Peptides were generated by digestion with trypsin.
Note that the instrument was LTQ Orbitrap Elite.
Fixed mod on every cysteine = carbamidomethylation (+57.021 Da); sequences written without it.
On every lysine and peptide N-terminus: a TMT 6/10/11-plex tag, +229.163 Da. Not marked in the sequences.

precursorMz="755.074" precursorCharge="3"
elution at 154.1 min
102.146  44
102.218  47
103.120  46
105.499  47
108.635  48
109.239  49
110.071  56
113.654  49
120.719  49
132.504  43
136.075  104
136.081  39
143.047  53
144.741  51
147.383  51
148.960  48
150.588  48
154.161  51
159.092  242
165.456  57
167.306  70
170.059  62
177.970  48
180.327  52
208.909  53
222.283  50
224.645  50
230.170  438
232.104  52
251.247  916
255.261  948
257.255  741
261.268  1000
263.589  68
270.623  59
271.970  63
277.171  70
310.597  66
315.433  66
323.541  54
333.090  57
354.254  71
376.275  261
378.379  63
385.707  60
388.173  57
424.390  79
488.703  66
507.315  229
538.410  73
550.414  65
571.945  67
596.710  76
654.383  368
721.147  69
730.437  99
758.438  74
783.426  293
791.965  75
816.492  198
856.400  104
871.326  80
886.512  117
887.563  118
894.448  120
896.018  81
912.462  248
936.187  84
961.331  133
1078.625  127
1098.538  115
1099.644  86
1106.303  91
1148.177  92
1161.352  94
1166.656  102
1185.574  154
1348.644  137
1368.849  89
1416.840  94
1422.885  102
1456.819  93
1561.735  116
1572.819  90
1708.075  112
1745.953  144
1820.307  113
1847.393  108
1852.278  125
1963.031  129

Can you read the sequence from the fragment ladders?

Converting the precursor at m/z 755.074 (3+) to neutral mass gives 2262.200 Da.

The y-ion series, read from the C-terminus, with a start of 19.018 (water plus a proton):
y1 376.275: +357.257 = K(+229.16)
y2 507.315: +131.040 = M
y3 654.383: +147.068 = F
y4 783.426: +129.043 = E
y5 912.462: +129.036 = E
y6 1098.538: +186.076 = W
y7 1185.574: +87.036 = S
y8 1348.644: +163.070 = Y
Delta mass, final y ion to intact peptide (MH+): 914.56 = a gap (residues unknown)

b ladder (N-terminus first), start = proton (1.007):
b? 816.492: +815.485 = a gap (residues unknown)
b? 1078.625: +262.133 = a gap that may be V + Y (this step gives no order)

From b 816.492, y 1348.644 and the neutral mass: 99.08 = V

These singly charged ions give only part of the sequence: [815.485]VYSWEEFMK.

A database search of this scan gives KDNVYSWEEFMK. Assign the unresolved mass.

815.485 = [+229.1629]-K[+229.1629]DN (calculated 815.491)
Its calculated mass is 2262.196 Da, and the precursor gives 2262.200.

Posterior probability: 99%
Peak identities:
376.275: y1
507.315: y2
654.383: y3
783.426: y4
912.462: y5
1098.538: y6
1185.574: y7
1348.644: y8
1561.735: y10
816.492: b3
1078.625: b5
894.448: y5-H2O
136.075: immonium Y
159.092: immonium W
230.170: whole tag